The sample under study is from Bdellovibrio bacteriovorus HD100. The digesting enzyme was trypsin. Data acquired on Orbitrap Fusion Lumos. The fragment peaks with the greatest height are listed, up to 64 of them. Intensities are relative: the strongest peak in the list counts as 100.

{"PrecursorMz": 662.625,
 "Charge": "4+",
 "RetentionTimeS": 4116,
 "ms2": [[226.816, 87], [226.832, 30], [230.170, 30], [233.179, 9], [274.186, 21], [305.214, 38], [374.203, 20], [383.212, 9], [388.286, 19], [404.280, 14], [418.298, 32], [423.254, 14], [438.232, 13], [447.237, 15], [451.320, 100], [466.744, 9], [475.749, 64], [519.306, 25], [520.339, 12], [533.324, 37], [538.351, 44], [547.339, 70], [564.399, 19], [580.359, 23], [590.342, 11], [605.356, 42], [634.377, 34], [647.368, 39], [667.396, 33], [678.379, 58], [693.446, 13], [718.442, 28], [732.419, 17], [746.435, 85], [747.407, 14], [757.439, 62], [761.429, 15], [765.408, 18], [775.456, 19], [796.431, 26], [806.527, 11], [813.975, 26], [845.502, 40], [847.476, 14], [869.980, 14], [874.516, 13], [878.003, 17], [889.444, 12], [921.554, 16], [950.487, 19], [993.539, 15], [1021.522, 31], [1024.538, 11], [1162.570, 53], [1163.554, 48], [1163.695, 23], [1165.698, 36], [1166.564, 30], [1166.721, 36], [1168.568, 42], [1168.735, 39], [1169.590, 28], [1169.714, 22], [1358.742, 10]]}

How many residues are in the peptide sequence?
Its length is 16 residues.

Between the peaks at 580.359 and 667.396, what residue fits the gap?
Between the peaks lies a gap of 87.037, matching serine (S), for which the residue mass is 87.032.

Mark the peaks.
- 451.320: y1
- 580.359: y2
- 667.396: y3
- 796.431: y4
- 1024.538: y6
- 757.439: y8^2
- 813.975: y9^2
- 878.003: y11^2
- 418.298: b1
- 547.339: b2
- 678.379: b3
- 765.408: b4
- 950.487: b6
- 1021.522: b7
- 869.980: b11^2
- 747.407: b4-18
- 605.356: int GK[TMTpro]D
- 718.442: int IGK[TMTpro]D
- 305.214: whole tag

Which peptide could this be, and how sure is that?
[TMTpro]-LEMSQGAIGK[TMTpro]DLESEK[TMTpro]
Est. probability: 99%

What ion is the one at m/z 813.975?
m/z 813.975 represents y9^2, namely the last 9 residues (IGKDLESEK), charge 2+.

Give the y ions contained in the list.
y1, y2, y3, y4, y6, y8, y9 and y11.

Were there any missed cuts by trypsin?
1 found, after K10.